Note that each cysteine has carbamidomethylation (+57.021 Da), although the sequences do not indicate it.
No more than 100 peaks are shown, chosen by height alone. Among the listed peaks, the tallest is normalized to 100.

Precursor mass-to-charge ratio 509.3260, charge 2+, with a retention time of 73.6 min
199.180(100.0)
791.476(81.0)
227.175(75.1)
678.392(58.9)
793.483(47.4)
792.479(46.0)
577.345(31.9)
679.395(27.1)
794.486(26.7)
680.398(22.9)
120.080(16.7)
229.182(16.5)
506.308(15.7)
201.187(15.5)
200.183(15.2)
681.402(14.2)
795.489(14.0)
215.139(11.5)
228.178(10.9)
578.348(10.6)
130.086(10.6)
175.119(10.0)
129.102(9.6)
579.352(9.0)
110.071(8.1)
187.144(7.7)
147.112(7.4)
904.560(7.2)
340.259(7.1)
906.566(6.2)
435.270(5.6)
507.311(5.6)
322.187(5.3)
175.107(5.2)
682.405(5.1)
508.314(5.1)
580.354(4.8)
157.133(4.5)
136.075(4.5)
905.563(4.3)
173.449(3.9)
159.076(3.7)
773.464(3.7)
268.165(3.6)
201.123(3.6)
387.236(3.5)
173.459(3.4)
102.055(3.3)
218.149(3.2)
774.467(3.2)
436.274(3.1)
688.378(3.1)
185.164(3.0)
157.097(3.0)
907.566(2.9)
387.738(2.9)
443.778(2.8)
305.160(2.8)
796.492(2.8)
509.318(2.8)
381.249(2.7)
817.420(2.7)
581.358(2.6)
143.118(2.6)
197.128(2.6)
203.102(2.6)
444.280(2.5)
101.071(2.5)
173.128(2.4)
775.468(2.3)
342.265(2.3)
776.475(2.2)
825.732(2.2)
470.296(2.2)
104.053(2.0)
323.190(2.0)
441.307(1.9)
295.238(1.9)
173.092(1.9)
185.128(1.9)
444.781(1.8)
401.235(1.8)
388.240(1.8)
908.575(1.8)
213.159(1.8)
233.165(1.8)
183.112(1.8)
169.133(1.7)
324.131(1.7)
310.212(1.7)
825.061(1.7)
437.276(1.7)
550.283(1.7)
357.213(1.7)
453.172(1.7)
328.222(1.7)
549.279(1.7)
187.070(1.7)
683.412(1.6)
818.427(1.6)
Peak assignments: 175.119 = y1+, 322.187 = y2+, 435.270 = y3+, 506.308 = y4+, 577.345 = y5+, 678.392 = y6+, 791.476 = y7+, 904.560 = y8+, 227.175 = b2+, 340.259 = b3+, 441.307 = b4+, 305.160 = y2-NH3+, 773.464 = y7-H2O+, 387.236 = y7-H2O++, 443.778 = y8-H2O++, 199.180 = a2+, 157.133 = internal AL-CO, 173.092 = internal TA, 185.128 = internal AL, 187.144 = internal LT-CO, 197.128 = internal LT-H2O, 215.139 = internal LT, 310.212 = internal LLT-H2O, 328.222 = internal LLT, 357.213 = internal LTAA, 120.080 = imm(F), 200.183 = a2+ iso1, 228.178 = b2+ iso1, 323.190 = y2+ iso1, 387.738 = y7-H2O++ iso1, 388.240 = y7-H2O++ iso2, 436.274 = y3+ iso1, 437.276 = y3+ iso2, 444.280 = y8-H2O++ iso1, 444.781 = y8-H2O++ iso2, 507.311 = y4+ iso1, 578.348 = y5+ iso1, 679.395 = y6+ iso1, 680.398 = y6+ iso2, 681.402 = y6+ iso3, 774.467 = y7-H2O+ iso1, 775.468 = y7-H2O+ iso2, 776.475 = y7-H2O+ iso3, 792.479 = y7+ iso1, 793.483 = y7+ iso2, 794.486 = y7+ iso3, 905.563 = y8+ iso1
Top hit: LLLTAALFR, 99%
Molecular formula: C49H84N12O11
Explained intensity: 77%
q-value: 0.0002
Source protein: Catecholate siderophore receptor Fiu (fiu, Q8X7W7)
Protein's organism: Escherichia coli
Order not fixed by the main ion series: none

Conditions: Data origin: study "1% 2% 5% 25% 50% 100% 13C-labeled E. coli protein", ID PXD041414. The sample was obtained from Escherichia coli. Sample conditions: material: cells; medium: M9 minimal medium with glucose; extract: TCA-acetone protein extract, FASP tryptic digest; treatment: 13C-glucose labelling; dose: 5% 13C atom abundance. Digested with trypsin. The mass spectrometer used was Orbitrap Fusion, with HCD as the fragmentation method.